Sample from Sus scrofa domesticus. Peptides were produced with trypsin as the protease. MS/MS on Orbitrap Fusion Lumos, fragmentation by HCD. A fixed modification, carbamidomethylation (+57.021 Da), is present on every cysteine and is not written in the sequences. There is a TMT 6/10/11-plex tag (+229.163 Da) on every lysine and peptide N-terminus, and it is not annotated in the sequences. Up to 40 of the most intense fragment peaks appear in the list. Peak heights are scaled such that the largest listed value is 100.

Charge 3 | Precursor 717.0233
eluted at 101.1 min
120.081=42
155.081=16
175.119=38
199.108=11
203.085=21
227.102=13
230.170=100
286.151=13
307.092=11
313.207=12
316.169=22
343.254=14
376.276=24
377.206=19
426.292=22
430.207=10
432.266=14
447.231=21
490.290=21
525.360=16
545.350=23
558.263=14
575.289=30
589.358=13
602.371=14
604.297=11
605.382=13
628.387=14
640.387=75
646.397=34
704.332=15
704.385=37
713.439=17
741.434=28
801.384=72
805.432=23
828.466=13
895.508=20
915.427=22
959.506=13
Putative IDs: {"M(ox)IVDTPGFQNPEQGGSAR": "confident, 99%"}
Modified residues: oxidation on M1
Calculated mass: 2148.0473 Da
Mass error: +0.4 ppm
Intensity explained: 72%
Bond coverage: 12 of 17
Assigned peaks:
120.081	imm F
155.081	PG internal
175.119	y1
199.108	TP internal
227.102	PE internal
230.170	whole tag
377.206	b1
426.292	b2-CH4SO
430.207	y5-NH3
447.231	y5
490.290	b2
525.360	b3-CH4SO
558.263	y6-NH3
575.289	y6
589.358	b3
640.387	b4-CH4SO
704.332	y7
704.385	b4
741.434	b5-CH4SO
801.384	y8
805.432	b5
895.508	b7-CH4SO
915.427	y9
959.506	b7